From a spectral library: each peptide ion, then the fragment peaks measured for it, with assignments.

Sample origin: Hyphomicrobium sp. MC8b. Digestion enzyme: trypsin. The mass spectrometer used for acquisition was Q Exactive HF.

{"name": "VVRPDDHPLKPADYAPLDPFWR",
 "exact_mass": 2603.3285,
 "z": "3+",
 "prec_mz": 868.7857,
 "mz_array": [183.1491, 211.1442, 212.4106, 284.1240, 299.1388, 327.1330, 355.2446, 396.2093, 410.2077, 458.7347, 501.2847, 515.2776, 518.2249, 518.7906, 567.3239, 579.3229, 588.2936, 605.3192, 623.8641, 682.3518, 692.4080, 705.3894, 705.8909, 819.4103, 820.5134, 821.5018, 930.4802, 935.5272, 1001.5356, 1029.5471, 1036.5793, 1046.5608, 1149.6666, 1157.6410, 1164.5834, 1165.5674, 1246.7129, 1248.7001, 1409.7700, 1447.6949],
 "intensity_array": [20, 10, 6, 11, 48, 30, 7, 14, 17, 6, 8, 6, 5, 7, 14, 13, 6, 100, 18, 45, 10, 7, 8, 45, 8, 5, 20, 9, 15, 10, 25, 6, 7, 12, 11, 7, 54, 10, 7, 30],
 "assignment": ["internal PL-CO", "internal PL", "", "internal PAD", "", "", "b3", "", "b7++", "b8++", "", "b9++", "internal PADYA", "", "b5", "b10++", "y4-NH3", "y4", "", "b6", "", "", "", "b7", "", "", "y7", "", "", "b9", "", "", "", "b10", "y9", "", "", "", "", "y12"]}
Reliability: 99%

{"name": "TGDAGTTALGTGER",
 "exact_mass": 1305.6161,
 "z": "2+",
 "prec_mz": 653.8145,
 "mz_array": [110.0712, 129.1024, 131.0812, 147.1127, 158.0920, 159.0765, 169.0968, 171.1123, 175.1195, 185.0917, 187.0706, 199.1080, 207.1127, 212.1026, 213.4118, 235.1081, 246.1559, 252.1325, 256.0917, 270.1450, 274.1031, 305.1804, 361.1819, 519.2531, 632.3366, 703.3744, 720.3250, 721.3257, 804.4216, 821.3700, 822.3755, 869.4189, 905.4670, 922.4155, 923.4230, 944.4747, 962.4875, 1033.5233, 1036.5056, 1107.5447],
 "intensity_array": [9, 32, 24, 13, 9, 55, 25, 24, 52, 8, 9, 39, 7, 15, 7, 13, 83, 15, 13, 55, 100, 23, 8, 49, 47, 52, 17, 24, 65, 19, 29, 13, 36, 22, 45, 7, 69, 22, 24, 19],
 "assignment": ["", "", "a2", "", "y1-NH3", "b2", "", "internal LG", "y1", "", "internal DA", "", "", "", "", "", "", "", "b3-H2O", "", "b3", "", "y3", "y5", "y6", "y7", "", "", "y8", "", "", "", "y9", "", "", "y10-H2O", "y10", "y11", "", ""]}
Reliability: 99%

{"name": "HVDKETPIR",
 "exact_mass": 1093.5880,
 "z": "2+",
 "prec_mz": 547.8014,
 "mz_array": [83.0608, 84.0816, 86.0973, 93.0449, 110.0717, 116.0714, 129.1024, 138.0668, 164.1185, 175.1190, 183.1502, 192.1134, 209.1398, 211.1437, 212.3922, 220.1090, 237.1348, 237.1605, 244.1323, 325.2242, 334.1512, 352.1624, 368.2302, 372.2231, 385.2568, 442.2833, 474.2190, 486.3034, 591.2879, 615.3471, 699.4075, 710.3560, 726.4099, 743.4408, 814.4390, 841.4394, 858.4686, 940.5050, 957.5372, 1092.3337],
 "intensity_array": [1, 2, 1, 1, 100, 1, 6, 9, 15, 18, 1, 5, 90, 2, 6, 1, 37, 2, 1, 1, 6, 4, 8, 2, 8, 3, 2, 17, 1, 9, 1, 1, 1, 28, 4, 5, 60, 1, 20, 1],
 "assignment": ["", "immonium K-NH3", "immonium L/I", "", "immonium H", "", "", "", "", "y1", "internal PI-CO", "", "a2", "internal PI", "", "", "b2", "", "", "", "b3-H2O", "b3", "y3-NH3", "y6++", "y3", "", "internal DKET", "y4", "b5-H2O", "y5", "", "", "y6-NH3", "y6", "", "y7-NH3", "y7", "y8-NH3", "y8", ""]}
Reliability: 99%

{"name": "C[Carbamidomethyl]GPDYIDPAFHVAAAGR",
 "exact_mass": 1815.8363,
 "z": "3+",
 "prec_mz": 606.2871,
 "mz_array": [127.0501, 129.1024, 133.0428, 136.0755, 141.1023, 145.0431, 158.0921, 159.0917, 169.0976, 175.1186, 185.0916, 190.0649, 209.1035, 213.0865, 218.0598, 249.1592, 251.1033, 270.1090, 279.0977, 284.1236, 285.1335, 315.1118, 341.1925, 356.1703, 374.2139, 376.1510, 413.1118, 430.1421, 473.2842, 489.2612, 498.7725, 524.2562, 544.3201, 581.2776, 604.2605, 618.3398, 681.3781, 828.4468, 996.5380, 1111.5636],
 "intensity_array": [19, 39, 16, 37, 12, 11, 12, 14, 24, 39, 18, 24, 15, 71, 23, 14, 20, 16, 12, 17, 18, 13, 33, 12, 24, 29, 12, 12, 50, 12, 44, 17, 100, 17, 13, 15, 61, 34, 97, 22],
 "assignment": ["", "", "a1", "immonium Y", "internal PA-CO", "", "y1-NH3", "", "internal PA", "y1", "internal PD-CO", "a2", "", "internal PD", "b2", "", "internal DY-CO", "internal GPD", "internal DY", "internal DPA", "internal FH", "b3", "y7++", "internal AFH", "y4", "internal PDY", "", "b4", "", "", "y10++", "", "y6", "", "internal PDYID", "", "y7", "y8", "y10", "y11"]}
Reliability: 98%

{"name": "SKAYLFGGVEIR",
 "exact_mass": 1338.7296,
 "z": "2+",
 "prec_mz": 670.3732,
 "mz_array": [104.0528, 110.0713, 112.0871, 120.0805, 129.1021, 136.0752, 147.1121, 155.1175, 158.0917, 159.0912, 175.0898, 175.1187, 198.1231, 199.1075, 203.0834, 214.1182, 216.1338, 221.1017, 228.1342, 235.1070, 249.0969, 252.1347, 267.1087, 269.1581, 287.1705, 288.2026, 306.1590, 326.1725, 333.1927, 345.2239, 391.1962, 425.2401, 630.3573, 652.3666, 730.3182, 777.4222, 778.3008, 890.5103, 1053.5739, 1124.6088],
 "intensity_array": [9, 11, 3, 4, 100, 10, 4, 7, 12, 23, 4, 47, 4, 8, 8, 8, 26, 7, 13, 10, 15, 4, 12, 14, 13, 26, 13, 13, 4, 22, 9, 4, 32, 4, 19, 49, 8, 34, 36, 44],
 "assignment": ["", "", "immonium R-NH3", "immonium F", "", "immonium Y", "", "", "y1-NH3", "", "", "y1", "b2-H2O", "b2-NH3", "", "internal GGV", "b2", "", "", "internal AY", "", "", "", "b3-H2O", "b3", "y2", "", "", "", "", "", "", "y6", "", "", "y7", "", "y8", "y9", "y10"]}
Reliability: 99%

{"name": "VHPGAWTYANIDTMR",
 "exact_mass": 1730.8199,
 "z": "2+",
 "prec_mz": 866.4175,
 "mz_array": [129.1022, 129.2554, 136.0758, 155.0819, 159.0921, 164.1188, 166.0608, 175.1193, 198.1234, 209.1395, 220.1081, 226.1176, 235.1192, 237.1342, 237.1597, 384.2027, 407.2093, 417.2450, 495.2377, 515.2350, 522.2347, 630.3636, 749.3595, 807.8759, 820.4022, 983.4519, 985.4390, 1084.5092, 1270.5859, 1341.6251, 1398.6445, 1478.6893, 1495.6962],
 "intensity_array": [6, 4, 5, 22, 13, 16, 71, 15, 4, 29, 47, 34, 13, 100, 6, 14, 37, 5, 5, 5, 6, 5, 7, 7, 19, 31, 5, 33, 17, 7, 18, 7, 87],
 "assignment": ["", "", "immonium Y", "internal PG", "immonium W", "", "", "y1", "", "a2", "", "internal PGA", "internal HP", "b2", "", "", "y3", "", "", "", "y4", "", "", "y14-H2O++", "y7", "y8", "", "y9", "y10", "y11", "y12", "y13-NH3", "y13"]}
Reliability: 99%